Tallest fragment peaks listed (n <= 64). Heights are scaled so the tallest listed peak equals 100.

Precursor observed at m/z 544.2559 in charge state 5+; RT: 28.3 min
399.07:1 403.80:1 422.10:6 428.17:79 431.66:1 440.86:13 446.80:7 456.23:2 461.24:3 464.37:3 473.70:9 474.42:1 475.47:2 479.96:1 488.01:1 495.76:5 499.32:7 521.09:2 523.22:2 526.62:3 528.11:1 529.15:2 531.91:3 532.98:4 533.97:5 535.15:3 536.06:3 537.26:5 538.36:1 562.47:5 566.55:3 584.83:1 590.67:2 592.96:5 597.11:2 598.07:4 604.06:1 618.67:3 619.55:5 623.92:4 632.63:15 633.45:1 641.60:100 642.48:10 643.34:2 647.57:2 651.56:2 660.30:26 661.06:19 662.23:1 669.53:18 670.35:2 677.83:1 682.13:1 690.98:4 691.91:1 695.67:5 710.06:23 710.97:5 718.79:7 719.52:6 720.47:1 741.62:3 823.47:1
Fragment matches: y11^2 = 641.60; y11^3 = 428.17; b11^2 = 669.53; b11-18^2 = 660.30; b12-18^2 = 710.06
Proposed peptides: {"LLHGHM(ox)DEC(pam)LTVPSGEHGEEQRR": "80%"}

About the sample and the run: The sample was obtained from Mus musculus. The study maps proteins that bind the cardiac ryanodine receptor RyR2 in mouse ventricles and asks how phosphorylation at serine 2814 changes these interactions. Wild-type ventricular lysates were pulled down with anti-RyR2 antibody, IgG isotype control or beads only. Parallel anti-RyR2 pull-downs were done from wild-type, S2814A (non-phosphorylatable) and S2814D (phosphomimetic) knock-in mice. Experimental condition: material: heart ventricle lysate; treatment: anti-RyR2 antibody. The sample was digested using trypsin. The spectra come from LTQ Orbitrap Discovery, and fragmentation was by CID. Fragment m/z values are accurate only to about 0.5.